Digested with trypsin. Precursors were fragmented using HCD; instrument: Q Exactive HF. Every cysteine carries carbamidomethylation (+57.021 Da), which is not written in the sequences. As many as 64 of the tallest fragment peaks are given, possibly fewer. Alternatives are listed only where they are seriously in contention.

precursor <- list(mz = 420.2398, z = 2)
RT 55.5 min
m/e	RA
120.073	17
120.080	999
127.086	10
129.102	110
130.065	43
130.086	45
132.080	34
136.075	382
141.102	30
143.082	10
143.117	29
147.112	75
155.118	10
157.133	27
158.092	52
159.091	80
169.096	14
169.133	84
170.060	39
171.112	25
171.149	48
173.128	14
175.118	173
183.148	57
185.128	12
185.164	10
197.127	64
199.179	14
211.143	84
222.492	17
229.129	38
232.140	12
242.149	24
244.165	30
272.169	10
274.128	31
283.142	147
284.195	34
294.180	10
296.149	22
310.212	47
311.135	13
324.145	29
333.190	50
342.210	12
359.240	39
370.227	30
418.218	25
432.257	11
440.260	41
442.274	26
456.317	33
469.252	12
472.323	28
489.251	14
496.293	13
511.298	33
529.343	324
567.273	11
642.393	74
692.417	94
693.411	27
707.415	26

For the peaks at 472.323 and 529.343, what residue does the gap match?
The residue matching the gap of 57.020 is glycine (G), residue mass 57.021.

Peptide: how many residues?
Its length is 7 residues.

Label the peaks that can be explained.
175.118 = y1 | 359.240 = y3 | 472.323 = y4 | 529.343 = y5 | 311.135 = b2 | 158.092 = y1-NH3 | 229.129 = y2-NH3 | 342.210 = y3-NH3 | 283.142 = a2 | 143.117 = internal GL-CO | 157.133 = internal LA-CO | 171.112 = internal GL | 185.128 = internal LA | 284.195 = internal GLL | 120.080 = imm. F | 136.075 = imm. Y

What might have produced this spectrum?
- FYGLLAR	0.99

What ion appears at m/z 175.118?
The peak at m/z 175.118 belongs to y1, i.e. the last residue (R), charge 1+.